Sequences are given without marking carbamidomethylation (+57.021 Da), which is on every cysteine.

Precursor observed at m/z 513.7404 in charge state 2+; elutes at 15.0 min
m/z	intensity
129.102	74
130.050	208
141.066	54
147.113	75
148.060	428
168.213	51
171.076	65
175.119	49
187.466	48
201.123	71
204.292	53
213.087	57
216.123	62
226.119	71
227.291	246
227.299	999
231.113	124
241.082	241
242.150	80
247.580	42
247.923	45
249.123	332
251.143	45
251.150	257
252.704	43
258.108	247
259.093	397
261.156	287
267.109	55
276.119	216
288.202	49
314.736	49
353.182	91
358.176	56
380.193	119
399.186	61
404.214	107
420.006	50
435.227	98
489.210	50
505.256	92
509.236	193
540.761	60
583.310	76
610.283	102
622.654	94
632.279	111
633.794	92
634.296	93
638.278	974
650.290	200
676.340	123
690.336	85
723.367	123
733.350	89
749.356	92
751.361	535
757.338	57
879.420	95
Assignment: LHEEEIQE
Estimated confidence: 99%
Molecular formula: C43H67N11O18 | Theoretical neutral mass: 1025.4666 Da | Backbone bonds with an ion: 6 of 7 | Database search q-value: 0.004 | From protein: Vimentin (VIM, P08670) | Observed mass: 1025.466 Da | Peptide ends: one end was not made by the enzyme
Annotation: 130.050 is y1-H2O | 148.060 is y1 | 242.150 is int IQ | 251.150 is b2 | 258.108 is y2-H2O | 259.093 is y2-NH3 | 267.109 is int HE | 276.119 is y2 | 380.193 is b3 | 509.236 is b4 | 610.283 is a5 | 638.278 is b5 | 723.367 is a6 | 733.350 is b6-H2O | 751.361 is b6 | 879.420 is b7

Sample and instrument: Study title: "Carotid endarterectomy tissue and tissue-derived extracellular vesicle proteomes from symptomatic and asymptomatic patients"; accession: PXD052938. Source organism: Homo sapiens. Enzyme: trypsin. Instrument and fragmentation method: Orbitrap Exploris 480, HCD.